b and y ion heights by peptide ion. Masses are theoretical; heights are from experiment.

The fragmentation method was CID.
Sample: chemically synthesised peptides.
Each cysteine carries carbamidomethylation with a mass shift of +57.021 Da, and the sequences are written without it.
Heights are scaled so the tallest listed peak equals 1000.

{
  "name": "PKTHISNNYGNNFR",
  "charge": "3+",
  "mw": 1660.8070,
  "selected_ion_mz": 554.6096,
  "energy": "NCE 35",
  "masses": [175.12, 218.62, 226.15, 275.64, 289.18, 304.15, 322.19, 327.20, 332.69, 385.68, 389.71, 436.23, 442.70, 446.74, 464.26, 499.73, 528.27, 543.24, 550.27, 577.35, 599.78, 607.29, 613.80, 664.38, 668.31, 670.82, 718.84, 744.35, 770.36, 778.42, 782.88, 884.40, 892.46, 998.44, 1055.53, 1085.48, 1112.55, 1198.56, 1335.62],
  "heights": [11, 5, 38, 37, 54, 7, 44, 3, 30, 51, 49, 63, 20, 278, 76, 42, 849, 448, 76, 102, 67, 1000, 30, 43, 42, 27, 109, 40, 217, 39, 73, 55, 68, 26, 10, 36, 2, 9, 3],
  "annotation": ["y1", "y3²⁺", "b2", "y4²⁺", "b5²⁺", "y5²⁺", "y2", "b3", "b6²⁺", "y6²⁺", "b7²⁺", "y3", "y7²⁺", "b8²⁺", "b4", "y8²⁺", "b9²⁺", "y9²⁺", "y4", "b5", "y10²⁺", "y5", "b11²⁺", "b6", "y11²⁺", "b12²⁺", "y12²⁺", "b13²⁺", "y6", "b7", "y13²⁺", "y7", "b8", "y8", "b9", "y9", "b10", "y10", "y11"]
}

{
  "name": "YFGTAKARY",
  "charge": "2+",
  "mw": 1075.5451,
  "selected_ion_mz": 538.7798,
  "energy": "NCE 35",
  "masses": [269.16, 304.68, 311.14, 334.67, 338.18, 355.20, 368.16, 370.19, 409.22, 448.24, 469.21, 537.31, 540.25, 608.35, 668.34, 709.40, 739.38, 766.42, 895.48, 913.49],
  "heights": [525, 12, 194, 9, 249, 45, 66, 10, 243, 419, 37, 20, 48, 393, 21, 144, 40, 1000, 485, 64],
  "annotation": ["y4²⁺", "y5²⁺", "b2", "b6²⁺", "y2", "y6²⁺", "b3", "b7²⁺", "y3", "b8²⁺", "b4", "y4", "b5", "y5", "b6", "y6", "b7", "y7", "b8", "y8"]
}

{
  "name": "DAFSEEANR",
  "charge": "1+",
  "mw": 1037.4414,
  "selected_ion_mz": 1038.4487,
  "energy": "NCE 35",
  "masses": [289.16, 334.14, 360.20, 421.17, 489.24, 550.21, 618.28, 679.26, 705.32, 750.29, 852.38, 864.34, 923.42],
  "heights": [1, 3, 51, 4, 97, 4, 15, 14, 30, 12, 40, 3, 1000],
  "annotation": ["y2", "b3", "y3", "b4", "y4", "b5", "y5", "b6", "y6", "b7", "y7", "b8", "y8"]
}

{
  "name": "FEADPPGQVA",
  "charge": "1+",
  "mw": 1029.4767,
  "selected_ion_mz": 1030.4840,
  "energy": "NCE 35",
  "masses": [463.18, 471.26, 560.24, 568.31, 657.29, 683.34, 714.31, 754.37, 842.37, 883.42, 941.44],
  "heights": [2, 55, 5, 1000, 5, 94, 28, 20, 402, 1, 511],
  "annotation": ["b4", "y5", "b5", "y6", "b6", "y7", "b7", "y8", "b8", "y9", "b9"]
}

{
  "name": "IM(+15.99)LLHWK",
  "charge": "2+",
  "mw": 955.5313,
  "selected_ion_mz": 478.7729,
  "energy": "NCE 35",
  "masses": [147.11, 261.13, 292.17, 333.19, 348.71, 374.21, 405.72, 422.23, 470.25, 487.29, 583.34, 624.35, 696.42, 810.43, 843.45],
  "heights": [29, 199, 9, 397, 18, 212, 27, 346, 547, 20, 260, 300, 1000, 130, 123],
  "annotation": ["y1", "b2", "y4²⁺", "y2", "y5²⁺", "b3", "b6²⁺", "y6²⁺", "y3", "b4", "y4", "b5", "y5", "b6", "y6"]
}

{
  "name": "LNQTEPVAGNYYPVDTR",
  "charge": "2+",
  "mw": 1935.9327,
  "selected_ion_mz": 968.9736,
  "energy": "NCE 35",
  "masses": [276.17, 356.19, 391.19, 457.24, 490.26, 578.28, 586.28, 587.31, 676.34, 683.34, 750.38, 782.40, 853.44, 910.46, 912.43, 913.44, 1024.51, 1027.48, 1084.51, 1155.54, 1187.57, 1254.61, 1350.63, 1351.66, 1447.69, 1480.71, 1546.75, 1581.75, 1661.78, 1762.83],
  "heights": [42, 28, 34, 20, 5, 1, 169, 640, 42, 4, 241, 98, 105, 25, 23, 86, 40, 47, 246, 201, 126, 20, 323, 1000, 1, 56, 25, 47, 80, 16],
  "annotation": ["y2", "b3", "y3", "b4", "y4", "y10²⁺", "b5", "y5", "y12²⁺", "b6", "y6", "b7", "b8", "b9", "y16²⁺", "y7", "b10", "y8", "y9", "y10", "b11", "y11", "b12", "y12", "b13", "y13", "b14", "y14", "b15", "b16"]
}

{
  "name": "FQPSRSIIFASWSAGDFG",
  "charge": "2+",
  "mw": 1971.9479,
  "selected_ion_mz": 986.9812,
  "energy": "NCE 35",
  "masses": [338.13, 373.19, 395.16, 460.22, 466.19, 553.23, 574.32, 616.32, 703.35, 739.30, 754.39, 757.38, 789.91, 816.44, 818.42, 826.34, 849.42, 875.93, 897.37, 913.45, 929.52, 949.47, 1044.44, 1076.59, 1147.63, 1157.53, 1234.66, 1270.61, 1357.64, 1420.74, 1507.77, 1513.74, 1578.81, 1600.78, 1697.83, 1750.85],
  "heights": [4, 7, 4, 18, 36, 98, 8, 33, 30, 129, 13, 9, 43, 241, 44, 224, 1000, 232, 174, 59, 532, 250, 223, 309, 446, 120, 136, 9, 12, 204, 50, 6, 25, 3, 115, 2],
  "annotation": ["y3", "b3", "y4", "b4", "y5", "y6", "b10²⁺", "b5", "b6", "y7", "b13²⁺", "y14²⁺", "b14²⁺", "b7", "b15²⁺", "y8", "y16²⁺", "b16²⁺", "y9", "y17²⁺", "b8", "b17²⁺", "y10", "b9", "b10", "y11", "b11", "y12", "y13", "b12", "b13", "y14", "b14", "y15", "y16", "b16"]
}

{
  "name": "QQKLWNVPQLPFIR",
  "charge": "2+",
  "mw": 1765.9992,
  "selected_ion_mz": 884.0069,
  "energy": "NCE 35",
  "masses": [257.12, 288.20, 385.22, 435.27, 449.25, 485.30, 497.78, 498.30, 532.32, 542.32, 618.35, 635.36, 645.41, 666.87, 684.38, 740.41, 755.95, 773.47, 798.43, 870.52, 897.49, 969.59, 994.55, 1083.63, 1122.61, 1235.69, 1269.71, 1332.74, 1382.79, 1479.81, 1510.89, 1592.89, 1638.95],
  "heights": [3, 6, 9, 14, 5, 13, 11, 36, 290, 9, 9, 8, 47, 49, 57, 47, 191, 35, 34, 1000, 60, 135, 9, 218, 14, 61, 212, 3, 97, 3, 22, 22, 2],
  "annotation": ["b2", "y2", "b3", "y3", "b7²⁺", "y8²⁺", "b8²⁺", "b4", "y4", "y9²⁺", "b10²⁺", "y10²⁺", "y5", "b11²⁺", "b5", "b12²⁺", "y12²⁺", "y6", "b6", "y7", "b7", "y8", "b8", "y9", "b9", "b10", "y10", "b11", "y11", "b12", "y12", "b13", "y13"]
}